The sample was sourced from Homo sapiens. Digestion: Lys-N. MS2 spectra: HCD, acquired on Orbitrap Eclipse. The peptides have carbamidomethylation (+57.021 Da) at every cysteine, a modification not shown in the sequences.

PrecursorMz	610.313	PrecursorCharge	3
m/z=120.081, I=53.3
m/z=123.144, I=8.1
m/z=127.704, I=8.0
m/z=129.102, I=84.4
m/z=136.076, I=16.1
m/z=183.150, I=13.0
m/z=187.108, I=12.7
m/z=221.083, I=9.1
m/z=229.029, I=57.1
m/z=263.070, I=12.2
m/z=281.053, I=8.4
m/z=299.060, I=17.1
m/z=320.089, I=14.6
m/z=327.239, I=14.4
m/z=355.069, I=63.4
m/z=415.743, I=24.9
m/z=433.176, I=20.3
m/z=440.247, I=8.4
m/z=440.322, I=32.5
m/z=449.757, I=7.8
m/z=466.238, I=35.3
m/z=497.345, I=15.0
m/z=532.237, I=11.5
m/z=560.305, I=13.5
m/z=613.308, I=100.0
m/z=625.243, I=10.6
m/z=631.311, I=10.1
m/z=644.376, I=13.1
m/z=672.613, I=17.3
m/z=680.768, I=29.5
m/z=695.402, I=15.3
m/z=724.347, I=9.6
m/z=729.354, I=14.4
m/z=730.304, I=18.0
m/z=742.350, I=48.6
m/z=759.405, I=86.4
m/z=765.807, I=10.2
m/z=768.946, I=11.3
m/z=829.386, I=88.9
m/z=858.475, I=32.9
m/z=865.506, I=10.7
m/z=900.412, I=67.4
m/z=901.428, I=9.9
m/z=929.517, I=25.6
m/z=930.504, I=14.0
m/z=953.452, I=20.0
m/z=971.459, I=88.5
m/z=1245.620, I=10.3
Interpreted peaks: 466.238 -> y4+; 613.308 -> y5+ +F; 742.350 -> y6+ +E; 829.386 -> y7+ +S; 900.412 -> y8+ +A; 971.459 -> y9+ +A; 327.239 -> b3+ +KVV; 440.322 -> b4+ +I; 497.345 -> b5+ +G; 644.376 -> b6+ +M[Oxidation]; 759.405 -> b7+ +D; 858.475 -> b8+ +V; 929.517 -> b9+ +A; 724.347 -> y6-H2O+; 953.452 -> y9-H2O+; 263.070 -> internal M[Oxidation]D; 320.089 -> internal GM[Oxidation]D; 433.176 -> internal IGM[Oxidation]D; 120.081 -> imm. F
Sequence: KVVIGM[Oxidation]DVAASEFFRSG - secure, 99%
Matched intensity: 59%
Protein match: Alpha-enolase (ENO1, P06733)
Order taken from the database: K1-V3, F14-G17